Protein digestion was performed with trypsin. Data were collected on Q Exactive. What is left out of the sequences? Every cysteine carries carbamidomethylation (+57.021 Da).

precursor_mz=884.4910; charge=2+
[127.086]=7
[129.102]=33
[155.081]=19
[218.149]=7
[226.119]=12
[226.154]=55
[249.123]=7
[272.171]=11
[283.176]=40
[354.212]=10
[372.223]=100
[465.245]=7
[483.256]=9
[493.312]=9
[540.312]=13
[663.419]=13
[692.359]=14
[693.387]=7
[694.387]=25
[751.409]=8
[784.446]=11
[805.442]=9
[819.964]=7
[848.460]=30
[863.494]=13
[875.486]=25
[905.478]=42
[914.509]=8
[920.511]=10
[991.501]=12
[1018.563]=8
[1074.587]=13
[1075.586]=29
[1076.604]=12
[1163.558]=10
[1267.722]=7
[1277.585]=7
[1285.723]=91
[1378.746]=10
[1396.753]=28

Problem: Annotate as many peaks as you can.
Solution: 372.223 [y4]; 1285.723 [y15]; 226.154 [PK internal]; 905.478 [y11]; 283.176 [GPK internal]; 129.102 [y1-H2O]; 848.460 [y10]; 1075.586 [y13]; 1396.753 [b16]; 875.486 [precursor-H2O++]; 694.387 [y8]; 155.081 [GP internal]; 540.312 [y6]; 863.494 [b9]; 1074.587 [b12]; 226.119 [AGP internal]; 784.446 [y18++]; 1378.746 [b16-H2O]; 354.212 [y4-H2O]; 920.511 [b10]; 493.312 [PKPLG internal]; 483.256 [b5]; 751.409 [y9]; 1018.563 [y12]; 218.149 [y2]; 127.086 [GP-CO internal]; 819.964 [y19++]; 465.245 [b5-H2O]; 693.387 [b7]

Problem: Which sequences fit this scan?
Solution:
- EAGPKPLGLGPGPGPAPGAK (0.99)

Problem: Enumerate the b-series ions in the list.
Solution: b5, b7, b9, b10, b12 and b16.